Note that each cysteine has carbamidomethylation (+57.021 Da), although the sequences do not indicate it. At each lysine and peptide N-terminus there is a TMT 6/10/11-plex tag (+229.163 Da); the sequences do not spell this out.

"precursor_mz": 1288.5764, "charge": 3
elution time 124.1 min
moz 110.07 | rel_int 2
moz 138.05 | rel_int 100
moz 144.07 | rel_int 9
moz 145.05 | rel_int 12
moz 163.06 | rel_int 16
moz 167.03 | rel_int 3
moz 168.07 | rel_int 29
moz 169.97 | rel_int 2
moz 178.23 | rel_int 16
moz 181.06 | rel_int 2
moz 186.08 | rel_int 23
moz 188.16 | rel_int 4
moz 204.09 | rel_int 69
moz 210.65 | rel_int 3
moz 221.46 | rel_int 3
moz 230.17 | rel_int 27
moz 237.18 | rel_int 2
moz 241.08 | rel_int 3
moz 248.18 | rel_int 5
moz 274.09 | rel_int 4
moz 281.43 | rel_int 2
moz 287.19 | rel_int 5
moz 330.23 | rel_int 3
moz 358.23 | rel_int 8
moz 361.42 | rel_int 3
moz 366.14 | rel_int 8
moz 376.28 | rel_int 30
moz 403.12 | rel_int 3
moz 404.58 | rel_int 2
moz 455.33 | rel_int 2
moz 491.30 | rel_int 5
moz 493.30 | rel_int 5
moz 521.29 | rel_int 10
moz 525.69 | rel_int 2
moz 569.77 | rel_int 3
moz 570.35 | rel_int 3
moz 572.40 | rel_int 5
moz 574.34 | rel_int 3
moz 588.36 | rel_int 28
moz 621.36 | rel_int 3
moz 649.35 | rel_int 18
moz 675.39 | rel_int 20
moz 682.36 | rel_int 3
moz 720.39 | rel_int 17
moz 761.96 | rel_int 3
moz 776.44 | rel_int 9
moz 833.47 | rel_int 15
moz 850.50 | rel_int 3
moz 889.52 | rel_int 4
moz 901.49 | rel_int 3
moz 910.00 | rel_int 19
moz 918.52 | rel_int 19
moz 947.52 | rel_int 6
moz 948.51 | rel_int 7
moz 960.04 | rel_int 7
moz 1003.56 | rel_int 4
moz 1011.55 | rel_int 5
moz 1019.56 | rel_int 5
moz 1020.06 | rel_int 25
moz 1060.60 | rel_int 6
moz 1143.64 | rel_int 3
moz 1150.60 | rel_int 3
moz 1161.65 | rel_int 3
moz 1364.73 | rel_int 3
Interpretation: GAYQALN[+2026.6870]LTSPDK selected as M+1
Chance of being right: 0.90
Modified residues: an N-glycan of composition HexNAc2Hex10 on N7; Molecular formula: C152[13C]8H262N20[15N]2O85; Calculated monoisotopic mass: 3861.7064 Da; Share of listed intensity explained: 77%; Order not fixed by the main ion series: none
Fragment ions: 138.05 (HexNAc fragment), 144.07 (HexNAc fragment), 168.07 (HexNAc-2H2O), 186.08 (HexNAc-H2O), 204.09 (HexNAc), 230.17 (cleaved tag), 287.19 (b1), 330.23 (a2), 358.23 (b2), 366.14 (HexHexNAc), 376.28 (y1), 491.30 (y2), 493.30 (a3), 521.29 (b3), 570.35 (y3-H2O), 588.36 (y3), 621.36 (a4), 649.35 (b4), 675.39 (y4), 720.39 (b5), 776.44 (y5), 833.47 (b6), 889.52 (y6), 918.52 (Y0++), 947.52 (b7), 948.51 (b7 isotope), 1003.56 (y7), 1020.06 (Y1++), 1060.60 (b8), 1143.64 (b9-H2O), 1161.65 (b9)

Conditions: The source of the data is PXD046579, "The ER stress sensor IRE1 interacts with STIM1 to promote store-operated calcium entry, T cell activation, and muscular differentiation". The material is from Mus musculus. Phosphoproteomic comparison of IRE1 knockout mouse embryonic fibroblasts with knockout cells re-expressing HA-tagged IRE1, grown in 25 mM glucose medium. Biological replicates of both genotypes were TMT-labelled, pooled and analysed in a single multiplexed run after phosphopeptide enrichment. Recorded for this sample: strain: mouse embryonic fibroblasts; material: cells; medium: 25 mM glucose medium; extract: Fe-NTA phosphopeptide enrichment; mixed genotypes: IRE1 knockout and IRE1 knockout with IRE1-HA re-expression. Digestion was done with trypsin. Instrument: Orbitrap Fusion Lumos, HCD.